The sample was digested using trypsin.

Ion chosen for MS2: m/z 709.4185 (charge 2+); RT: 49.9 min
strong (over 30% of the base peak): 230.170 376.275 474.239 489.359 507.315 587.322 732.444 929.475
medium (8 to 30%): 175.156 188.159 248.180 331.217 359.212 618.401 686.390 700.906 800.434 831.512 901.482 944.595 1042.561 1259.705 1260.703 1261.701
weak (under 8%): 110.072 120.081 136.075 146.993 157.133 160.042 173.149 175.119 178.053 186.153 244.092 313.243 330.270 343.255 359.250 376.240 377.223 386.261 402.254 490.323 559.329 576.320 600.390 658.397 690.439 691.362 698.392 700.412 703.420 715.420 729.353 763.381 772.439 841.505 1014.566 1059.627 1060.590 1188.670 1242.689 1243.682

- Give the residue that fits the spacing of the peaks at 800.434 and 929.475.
  For a gap of 129.041, the match is glutamate (E), with residue mass 129.043.

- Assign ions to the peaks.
  376.28 y1 +K(+229.16) | 489.36 y2 +I | 618.40 y3 +E | 732.44 y4 +N | 831.51 y5 +V | 944.60 y6 +L | 1059.63 y7 +D | 359.21 b1 +(+229.16)-E | 474.24 b2 +D | 587.32 b3 +L | 686.39 b4 +V | 800.43 b5 +N | 929.48 b6 +E | 1042.56 b7 +I | 359.25 y1-NH3 | 600.39 y3-H2O | 715.42 y4-NH3 | 331.22 a1 | 559.33 a3 | 658.40 a4 | 772.44 a5 | 901.48 a6 | 1014.57 a7 | 700.41 prec-H2O++ | 700.91 prec-NH3++ | 244.09 int NE | 230.17 whole tag

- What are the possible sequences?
  1. (+229.16)-EDLVNEIK(+229.16)	0.99

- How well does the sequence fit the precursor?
  The computed m/z is 709.4188; the error is therefore -0.4 ppm.

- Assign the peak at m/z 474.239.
  m/z 474.239 is due to b2, that is, the first 2 residues (ED), charge 1+.

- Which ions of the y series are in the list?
  y1, y2, y3, y4, y5, y6 and y7.